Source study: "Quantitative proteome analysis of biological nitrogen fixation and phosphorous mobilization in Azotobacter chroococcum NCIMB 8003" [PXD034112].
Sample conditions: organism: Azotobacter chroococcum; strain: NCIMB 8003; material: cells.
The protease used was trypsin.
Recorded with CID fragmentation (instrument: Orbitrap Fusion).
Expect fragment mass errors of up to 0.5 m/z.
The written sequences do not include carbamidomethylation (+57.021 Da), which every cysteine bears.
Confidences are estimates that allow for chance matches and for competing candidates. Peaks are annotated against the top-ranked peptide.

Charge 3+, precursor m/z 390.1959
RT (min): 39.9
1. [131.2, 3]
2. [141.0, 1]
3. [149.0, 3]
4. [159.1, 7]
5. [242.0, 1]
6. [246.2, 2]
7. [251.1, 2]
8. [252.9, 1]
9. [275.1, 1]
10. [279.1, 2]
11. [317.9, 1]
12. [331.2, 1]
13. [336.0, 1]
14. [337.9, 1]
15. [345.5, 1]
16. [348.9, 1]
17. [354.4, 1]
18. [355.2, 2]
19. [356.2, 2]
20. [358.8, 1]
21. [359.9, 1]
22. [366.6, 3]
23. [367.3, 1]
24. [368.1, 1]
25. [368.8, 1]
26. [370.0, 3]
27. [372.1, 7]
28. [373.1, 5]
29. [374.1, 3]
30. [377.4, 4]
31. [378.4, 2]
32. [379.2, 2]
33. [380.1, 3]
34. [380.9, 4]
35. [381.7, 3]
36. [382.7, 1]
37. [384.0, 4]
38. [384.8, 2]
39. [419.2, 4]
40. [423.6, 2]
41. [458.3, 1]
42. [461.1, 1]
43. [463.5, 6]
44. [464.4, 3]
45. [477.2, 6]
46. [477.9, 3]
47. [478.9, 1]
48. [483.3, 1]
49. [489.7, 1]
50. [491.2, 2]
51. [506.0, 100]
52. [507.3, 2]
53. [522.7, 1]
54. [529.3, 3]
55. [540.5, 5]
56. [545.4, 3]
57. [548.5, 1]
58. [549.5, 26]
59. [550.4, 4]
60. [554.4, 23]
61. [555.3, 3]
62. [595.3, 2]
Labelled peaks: [(491.2, "y4"), (506.0, "y8++"), (549.5, "y9++")]
Candidate peptides:
- ASGWFEGMKR 99%
PTMs: none
Theoretical neutral mass: 1167.5495 Da
Precursor mass error: +14.0 ppm
Explained intensity: 44%
Bond coverage: 3 of 9
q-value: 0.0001
Order not fixed by the main ion series: G3-E6, G7-R10